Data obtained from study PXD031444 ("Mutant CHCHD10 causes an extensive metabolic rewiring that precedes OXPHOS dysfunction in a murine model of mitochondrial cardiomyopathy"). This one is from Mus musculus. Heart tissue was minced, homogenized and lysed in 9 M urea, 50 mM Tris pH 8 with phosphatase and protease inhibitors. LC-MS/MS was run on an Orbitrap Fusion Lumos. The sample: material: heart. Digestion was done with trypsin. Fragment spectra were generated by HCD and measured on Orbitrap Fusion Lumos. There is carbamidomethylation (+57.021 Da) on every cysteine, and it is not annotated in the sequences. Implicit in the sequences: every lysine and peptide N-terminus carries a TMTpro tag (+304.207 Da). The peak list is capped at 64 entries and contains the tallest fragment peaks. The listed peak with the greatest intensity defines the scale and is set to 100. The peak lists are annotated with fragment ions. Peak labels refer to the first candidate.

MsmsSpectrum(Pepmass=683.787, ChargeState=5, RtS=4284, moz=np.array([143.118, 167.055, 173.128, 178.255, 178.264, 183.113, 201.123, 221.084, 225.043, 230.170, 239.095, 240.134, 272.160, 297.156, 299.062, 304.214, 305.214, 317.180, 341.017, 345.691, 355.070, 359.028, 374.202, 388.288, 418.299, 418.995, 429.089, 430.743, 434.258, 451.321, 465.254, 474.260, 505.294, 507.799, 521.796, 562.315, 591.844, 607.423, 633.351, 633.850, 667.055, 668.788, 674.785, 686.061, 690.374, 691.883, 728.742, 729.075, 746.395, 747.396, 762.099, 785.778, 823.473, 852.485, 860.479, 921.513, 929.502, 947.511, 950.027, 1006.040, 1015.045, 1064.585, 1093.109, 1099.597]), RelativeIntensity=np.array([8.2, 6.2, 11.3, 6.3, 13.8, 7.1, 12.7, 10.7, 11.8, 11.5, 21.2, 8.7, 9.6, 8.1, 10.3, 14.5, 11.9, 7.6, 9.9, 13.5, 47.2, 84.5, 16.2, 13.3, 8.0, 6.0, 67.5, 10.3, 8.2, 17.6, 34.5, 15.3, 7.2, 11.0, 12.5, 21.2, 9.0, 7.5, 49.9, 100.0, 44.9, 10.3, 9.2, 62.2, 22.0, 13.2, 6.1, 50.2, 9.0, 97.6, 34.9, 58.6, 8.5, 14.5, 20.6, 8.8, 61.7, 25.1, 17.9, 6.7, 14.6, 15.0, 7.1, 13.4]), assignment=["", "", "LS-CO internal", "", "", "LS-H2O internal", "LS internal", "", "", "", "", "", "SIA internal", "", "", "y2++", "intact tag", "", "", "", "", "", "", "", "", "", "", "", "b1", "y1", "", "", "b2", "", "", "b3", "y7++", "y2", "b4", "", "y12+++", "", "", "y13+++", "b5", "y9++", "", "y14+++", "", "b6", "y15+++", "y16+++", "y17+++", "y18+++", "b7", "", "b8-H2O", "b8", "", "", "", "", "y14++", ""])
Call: EAGAGGLSIAVEGPSKAEIAFEDRK, 99%
Modified residues: only the fixed ones | Chemical formula: C132[13C]21H251N33[15N]6O47 | Share of listed intensity explained: 51% | Protein match: Filamin-C (Flnc, Q8VHX6) | Location: 2342-2366 | Neutral mass: 3413.899 Da | Order not shown by the fragments: P14-K16, A17-E18, I19-D23